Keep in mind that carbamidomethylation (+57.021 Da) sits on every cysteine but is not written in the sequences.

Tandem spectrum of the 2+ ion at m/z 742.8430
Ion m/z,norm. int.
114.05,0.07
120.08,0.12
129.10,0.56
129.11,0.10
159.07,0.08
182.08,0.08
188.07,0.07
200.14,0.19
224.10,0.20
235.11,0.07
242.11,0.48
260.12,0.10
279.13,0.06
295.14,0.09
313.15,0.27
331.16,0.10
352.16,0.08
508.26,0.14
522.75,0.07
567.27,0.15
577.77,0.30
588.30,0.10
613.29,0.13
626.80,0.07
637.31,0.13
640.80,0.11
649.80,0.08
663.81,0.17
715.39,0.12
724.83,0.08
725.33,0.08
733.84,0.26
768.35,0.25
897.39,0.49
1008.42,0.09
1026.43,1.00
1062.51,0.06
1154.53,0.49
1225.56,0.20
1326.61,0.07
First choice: GTTAKEEMERFW
Match probability: 99%
PTMs: none
Molecular formula: C65H97N17O21S
Theoretical neutral mass: 1483.6766 Da
Error: -3.4 ppm
Source protein: Succinate dehydrogenase cytochrome b560 subunit, mitochondrial (SDHC, Q99643)
Position in protein: 31-42
Peak identities:
120.08 → immonium F
242.11 → b3-H2O
260.12 → b3
313.15 → b4-H2O
331.16 → b4
352.16 → y2
508.26 → y3
567.27 → b10 2+
577.77 → y8 2+
588.30 → b6
613.29 → y9 2+
637.31 → y4
640.80 → b11 2+
663.81 → y10 2+
733.84 → precursor-H2O 2+
768.35 → y5
897.39 → y6
1008.42 → y7-H2O
1026.43 → y7
1154.53 → y8
1225.56 → y9
1326.61 → y10

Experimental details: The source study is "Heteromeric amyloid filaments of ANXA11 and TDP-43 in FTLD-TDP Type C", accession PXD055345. Sample origin: Homo sapiens. Experimental condition: material: prefrontal cortex, sarkosyl-insoluble filament extract; clinical group: FTLD-TDP type C; extract: sarkosyl-insoluble, chymotrypsin digest; fraction: 2. The sample was digested using chymotrypsin. Precursors were fragmented using HCD; instrument: Q Exactive Plus.